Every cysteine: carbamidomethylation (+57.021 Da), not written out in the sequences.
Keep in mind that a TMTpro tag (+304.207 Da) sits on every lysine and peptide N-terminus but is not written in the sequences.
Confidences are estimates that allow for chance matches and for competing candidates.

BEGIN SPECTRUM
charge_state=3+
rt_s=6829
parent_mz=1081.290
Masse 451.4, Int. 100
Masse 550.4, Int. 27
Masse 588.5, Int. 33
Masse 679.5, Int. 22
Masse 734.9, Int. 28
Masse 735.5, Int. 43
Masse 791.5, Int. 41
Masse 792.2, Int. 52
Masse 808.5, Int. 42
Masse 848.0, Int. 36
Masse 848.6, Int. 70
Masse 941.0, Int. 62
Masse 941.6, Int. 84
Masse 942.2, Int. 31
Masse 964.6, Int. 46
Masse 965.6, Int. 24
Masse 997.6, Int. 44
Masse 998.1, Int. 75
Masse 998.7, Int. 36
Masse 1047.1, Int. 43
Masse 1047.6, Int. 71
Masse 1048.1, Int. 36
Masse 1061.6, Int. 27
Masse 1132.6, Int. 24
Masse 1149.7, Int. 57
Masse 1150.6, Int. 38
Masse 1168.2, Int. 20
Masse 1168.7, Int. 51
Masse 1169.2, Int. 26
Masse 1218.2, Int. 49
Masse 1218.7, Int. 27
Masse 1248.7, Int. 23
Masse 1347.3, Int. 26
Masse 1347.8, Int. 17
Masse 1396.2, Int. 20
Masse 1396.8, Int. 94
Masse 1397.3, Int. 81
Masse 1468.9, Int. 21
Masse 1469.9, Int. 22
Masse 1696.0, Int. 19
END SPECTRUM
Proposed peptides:
1. VIAPANVDLGDVLIDALVANGVEEVK, 90%
Modifications: only the fixed ones | Backbone bonds with an ion: 13 of 25 | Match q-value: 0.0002 | Source protein: DNA-directed RNA polymerase subunit beta' (rpoC, A0A291QEE4) | Protein's organism: Streptomyces formicae | Measured neutral mass: 3240.848 Da | Residues the ladder does not order: V1-A3, P4-V12, D15-A16, A19-N20
Fragment annotation: 451.4 = y1; 550.4 = y2; 588.5 = b3; 679.5 = y3; 734.9 = b12++; 791.5 = b13++; 808.5 = y4; 848.0 = b14++; 941.0 = b16++; 964.6 = y6; 965.6 = y6 isotope; 997.6 = b17++; 1047.1 = b18++; 1061.6 = y7-NH3; 1132.6 = y8-NH3; 1149.7 = y8; 1150.6 = y8 isotope; 1168.7 = b21++; 1248.7 = y9; 1396.8 = b25++; 1468.9 = b12; 1469.9 = b12 isotope

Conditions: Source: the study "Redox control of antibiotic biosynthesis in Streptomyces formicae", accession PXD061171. Species of origin: Streptomyces formicae. The sample: material: whole-cell biomass; medium: SFM agar; time: 5 days growth. The digesting enzyme was trypsin. Instrument: Orbitrap Eclipse (fragmentation by CID). Fragment tolerance: 0.5 m/z.